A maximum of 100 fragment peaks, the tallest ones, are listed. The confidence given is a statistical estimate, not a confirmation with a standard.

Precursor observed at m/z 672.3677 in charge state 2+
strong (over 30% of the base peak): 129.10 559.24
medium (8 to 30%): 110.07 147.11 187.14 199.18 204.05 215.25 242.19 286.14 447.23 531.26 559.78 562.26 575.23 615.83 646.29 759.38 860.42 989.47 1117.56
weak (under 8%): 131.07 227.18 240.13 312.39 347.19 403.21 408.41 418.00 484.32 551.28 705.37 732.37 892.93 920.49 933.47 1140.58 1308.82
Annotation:
403.21,y3 +NNR
531.26,y4 +Q
646.29,y5 +D
759.38,y6 +I
989.47,y8 +ET
1117.56,y9 +K
615.83,y10++ +L
227.18,b2 +IL
484.32,b4 +KE
199.18,a2
Assignment: ILKETIDQNNR, 99%
Elemental formula: C56H98N18O20; Precursor error: +0.3 ppm; Share of listed intensity explained: 23%; Precursor neutral mass: 1342.721 Da

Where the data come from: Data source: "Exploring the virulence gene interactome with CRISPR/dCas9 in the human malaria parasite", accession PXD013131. Species sampled: Plasmodium falciparum 3D7. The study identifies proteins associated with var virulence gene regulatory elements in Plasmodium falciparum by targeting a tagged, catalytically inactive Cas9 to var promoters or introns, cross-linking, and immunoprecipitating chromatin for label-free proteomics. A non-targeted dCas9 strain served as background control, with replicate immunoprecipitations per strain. Recorded for this sample: strain: 3D7. Protein cleavage by trypsin. Instrument: Q Exactive HF-X; fragmentation: HCD.